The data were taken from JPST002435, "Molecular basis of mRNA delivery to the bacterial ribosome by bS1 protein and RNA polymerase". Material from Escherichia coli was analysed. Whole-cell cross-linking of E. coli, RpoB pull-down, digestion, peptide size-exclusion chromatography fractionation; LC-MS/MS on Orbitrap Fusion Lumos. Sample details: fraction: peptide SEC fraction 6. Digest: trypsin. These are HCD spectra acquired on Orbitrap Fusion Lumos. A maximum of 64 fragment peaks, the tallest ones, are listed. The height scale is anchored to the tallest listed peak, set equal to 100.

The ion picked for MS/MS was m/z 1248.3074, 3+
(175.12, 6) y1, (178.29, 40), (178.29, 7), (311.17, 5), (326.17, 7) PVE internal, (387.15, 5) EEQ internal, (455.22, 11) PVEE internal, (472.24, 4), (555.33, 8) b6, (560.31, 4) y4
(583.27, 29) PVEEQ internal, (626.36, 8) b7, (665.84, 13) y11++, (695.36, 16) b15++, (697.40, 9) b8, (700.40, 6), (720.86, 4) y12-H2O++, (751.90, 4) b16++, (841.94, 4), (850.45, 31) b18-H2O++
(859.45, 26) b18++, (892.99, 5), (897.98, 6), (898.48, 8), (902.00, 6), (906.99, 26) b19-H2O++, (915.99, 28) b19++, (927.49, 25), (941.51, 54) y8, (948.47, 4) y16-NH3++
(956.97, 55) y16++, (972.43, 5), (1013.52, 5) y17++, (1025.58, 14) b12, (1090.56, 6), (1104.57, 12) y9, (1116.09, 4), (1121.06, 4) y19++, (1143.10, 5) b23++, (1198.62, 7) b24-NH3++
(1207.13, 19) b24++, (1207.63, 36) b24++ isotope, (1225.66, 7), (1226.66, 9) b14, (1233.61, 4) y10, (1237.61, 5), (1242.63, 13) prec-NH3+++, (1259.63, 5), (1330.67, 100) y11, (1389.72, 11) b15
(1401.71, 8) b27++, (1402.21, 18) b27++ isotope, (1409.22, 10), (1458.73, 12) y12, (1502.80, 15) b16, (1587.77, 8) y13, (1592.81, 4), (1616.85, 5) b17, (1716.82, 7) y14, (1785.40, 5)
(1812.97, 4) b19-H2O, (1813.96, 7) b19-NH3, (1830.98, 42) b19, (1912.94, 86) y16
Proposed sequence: KGGVNVAAGTGISNYINTIPVEEQPEYPGNLE(me)LER
Chance of being right: 45%
Competing matches: KGGVNVAAGTGISNYINTIPVEEQPEYPGNLELE(me)R (45%)
Species: Escherichia coli; Neutral mass: 3741.900 Da